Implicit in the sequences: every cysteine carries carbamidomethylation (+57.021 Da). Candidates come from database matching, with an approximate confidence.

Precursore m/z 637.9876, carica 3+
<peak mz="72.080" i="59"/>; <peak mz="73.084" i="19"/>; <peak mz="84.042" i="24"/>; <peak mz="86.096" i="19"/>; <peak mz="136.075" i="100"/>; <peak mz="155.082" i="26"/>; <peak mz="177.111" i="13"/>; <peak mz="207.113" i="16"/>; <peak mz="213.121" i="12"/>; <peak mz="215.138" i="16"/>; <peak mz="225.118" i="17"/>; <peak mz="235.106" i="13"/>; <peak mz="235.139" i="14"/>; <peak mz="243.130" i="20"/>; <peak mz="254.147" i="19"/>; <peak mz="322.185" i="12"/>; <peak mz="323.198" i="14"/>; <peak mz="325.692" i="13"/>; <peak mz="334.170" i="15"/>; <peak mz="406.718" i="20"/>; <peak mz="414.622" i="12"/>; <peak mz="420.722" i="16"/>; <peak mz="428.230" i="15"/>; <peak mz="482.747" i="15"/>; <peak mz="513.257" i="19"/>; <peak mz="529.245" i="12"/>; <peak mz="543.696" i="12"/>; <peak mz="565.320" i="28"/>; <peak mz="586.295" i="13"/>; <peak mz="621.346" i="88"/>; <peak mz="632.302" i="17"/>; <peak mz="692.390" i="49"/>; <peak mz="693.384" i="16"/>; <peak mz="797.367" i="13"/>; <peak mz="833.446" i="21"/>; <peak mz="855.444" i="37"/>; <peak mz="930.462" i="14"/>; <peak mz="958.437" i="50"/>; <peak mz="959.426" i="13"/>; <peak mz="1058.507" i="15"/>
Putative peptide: IEEELGSEAVYAGAK(carb)FR
Confidence: 40%
Matched peaks: [(136.075, "immonium Y"), (621.346, "y5"), (72.080, "immonium V"), (958.437, "b9"), (692.390, "y6"), (855.444, "y7"), (243.130, "b2"), (86.096, "immonium L/I"), (632.302, "precursor-NH3+++"), (207.113, "internal-YA-CO"), (215.138, "a2"), (428.230, "y7++"), (235.106, "internal-YA"), (322.185, "y2")]

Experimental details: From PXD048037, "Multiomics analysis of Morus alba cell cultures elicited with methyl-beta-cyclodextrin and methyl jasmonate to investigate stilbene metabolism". Material from Morus alba was analysed. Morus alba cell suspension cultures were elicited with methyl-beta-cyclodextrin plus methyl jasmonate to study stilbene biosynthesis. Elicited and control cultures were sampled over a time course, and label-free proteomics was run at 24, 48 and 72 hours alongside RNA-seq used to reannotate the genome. Sample conditions: material: suspension culture cells; extract: total protein, phenol extraction, tryptic digest. The peptides come from proteins digested with trypsin. Acquisition details: instrument 6550 iFunnel Q-TOF LC/MS, fragmentation CID.